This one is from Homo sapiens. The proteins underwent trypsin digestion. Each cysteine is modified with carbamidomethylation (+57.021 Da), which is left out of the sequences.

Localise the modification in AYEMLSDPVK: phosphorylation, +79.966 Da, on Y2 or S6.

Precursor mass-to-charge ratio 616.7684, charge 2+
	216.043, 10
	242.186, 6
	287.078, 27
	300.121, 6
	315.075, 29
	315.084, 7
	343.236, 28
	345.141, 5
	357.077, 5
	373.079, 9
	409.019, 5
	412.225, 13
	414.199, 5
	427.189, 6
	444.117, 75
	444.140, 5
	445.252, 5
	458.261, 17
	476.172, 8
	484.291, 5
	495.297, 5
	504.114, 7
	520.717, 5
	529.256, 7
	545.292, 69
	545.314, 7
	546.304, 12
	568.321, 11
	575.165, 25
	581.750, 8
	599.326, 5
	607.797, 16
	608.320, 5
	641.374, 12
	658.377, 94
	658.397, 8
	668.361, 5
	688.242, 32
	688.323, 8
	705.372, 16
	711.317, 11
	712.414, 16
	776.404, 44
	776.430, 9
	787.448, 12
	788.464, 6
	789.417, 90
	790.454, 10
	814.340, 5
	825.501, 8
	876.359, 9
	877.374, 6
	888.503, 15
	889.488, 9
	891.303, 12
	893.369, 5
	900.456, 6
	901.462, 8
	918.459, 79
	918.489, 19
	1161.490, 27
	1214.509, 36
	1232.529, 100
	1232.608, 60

Answer: Y2 (AY(ph)EMLSDPVK). Modification at Y2 explains y6 at 658.377, y7 at 789.417 and y8 at 918.459; modification at S6 does not.

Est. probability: 99%
Assignments: 216.043 Imm-Y(ph); 287.078 a2; 300.121 internal SDP; 315.075 b2; 343.236 y3; 373.079 internal Y(ph)E; 444.117 b3; 458.261 y4; 545.292 y5; 658.377 y6; 688.242 b5; 789.417 y7; 900.456 y8-H2O; 918.459 y8; 1161.490 y9; 1232.529 precursor